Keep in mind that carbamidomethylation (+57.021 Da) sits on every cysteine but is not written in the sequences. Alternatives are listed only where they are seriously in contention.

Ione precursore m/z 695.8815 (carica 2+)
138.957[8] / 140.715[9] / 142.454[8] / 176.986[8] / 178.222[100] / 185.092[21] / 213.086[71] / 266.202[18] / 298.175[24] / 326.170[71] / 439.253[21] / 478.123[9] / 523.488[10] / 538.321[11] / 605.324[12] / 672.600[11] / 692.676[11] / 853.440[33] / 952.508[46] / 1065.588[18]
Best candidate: [Delta:H(2)C(2)]-DALIVFTGLSGSGK - 35%
Neutral mass: 1389.748 Da
Peak identities: 605.324 [y(7)] | 853.440 [y(9)] | 952.508 [y(10)] | 1065.588 [y(11)] | 213.086 [b(2)] | 326.170 [b(3)] | 439.253 [b(4)] | 538.321 [b(5)] | 185.092 [a(2)] | 298.175 [a(3)]

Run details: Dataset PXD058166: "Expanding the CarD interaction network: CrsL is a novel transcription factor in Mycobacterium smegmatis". The sample under study is from Mycolicibacterium smegmatis. Peptides were generated by digestion with trypsin. Tandem mass spectra were obtained on Orbitrap Fusion Lumos by means of HCD fragmentation.